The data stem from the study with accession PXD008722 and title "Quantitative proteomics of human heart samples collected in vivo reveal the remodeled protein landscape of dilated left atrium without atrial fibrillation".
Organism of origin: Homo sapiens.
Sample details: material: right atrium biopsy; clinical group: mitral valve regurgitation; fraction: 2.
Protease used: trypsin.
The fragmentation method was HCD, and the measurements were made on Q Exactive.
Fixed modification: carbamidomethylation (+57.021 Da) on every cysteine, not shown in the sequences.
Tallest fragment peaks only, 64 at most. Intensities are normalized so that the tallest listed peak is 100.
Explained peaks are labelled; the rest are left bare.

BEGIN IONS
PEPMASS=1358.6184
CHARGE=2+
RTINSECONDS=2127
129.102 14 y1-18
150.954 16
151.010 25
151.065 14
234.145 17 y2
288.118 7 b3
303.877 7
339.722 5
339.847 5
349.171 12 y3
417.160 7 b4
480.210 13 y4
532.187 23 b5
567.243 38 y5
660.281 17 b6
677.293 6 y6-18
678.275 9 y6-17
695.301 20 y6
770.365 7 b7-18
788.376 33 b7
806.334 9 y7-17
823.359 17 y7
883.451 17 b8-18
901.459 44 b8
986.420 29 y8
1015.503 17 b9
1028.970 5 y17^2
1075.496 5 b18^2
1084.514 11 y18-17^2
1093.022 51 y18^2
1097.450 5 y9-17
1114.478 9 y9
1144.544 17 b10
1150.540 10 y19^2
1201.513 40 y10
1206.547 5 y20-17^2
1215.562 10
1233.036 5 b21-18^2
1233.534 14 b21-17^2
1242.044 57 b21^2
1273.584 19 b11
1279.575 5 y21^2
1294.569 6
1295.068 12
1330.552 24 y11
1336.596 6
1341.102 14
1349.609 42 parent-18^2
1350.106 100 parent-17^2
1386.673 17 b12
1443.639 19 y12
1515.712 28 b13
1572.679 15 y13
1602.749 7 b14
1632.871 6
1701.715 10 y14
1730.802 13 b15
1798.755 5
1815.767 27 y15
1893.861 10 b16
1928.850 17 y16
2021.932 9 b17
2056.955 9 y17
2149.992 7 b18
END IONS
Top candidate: TGEEDKKINEELESQYQQSMDSK
Match probability: 99%
PTMs: none
Molecular formula: C111H178N30O47S
Precursor error: +1.5 ppm
Cleavages seen: 20 of 22
Protein: Small acidic protein (SMAP, O00193)
Location: 69-91
Organism: Homo sapiens
Neutral mass: 2715.222 Da
Residues the ladder does not order: T1-G2, S22-K23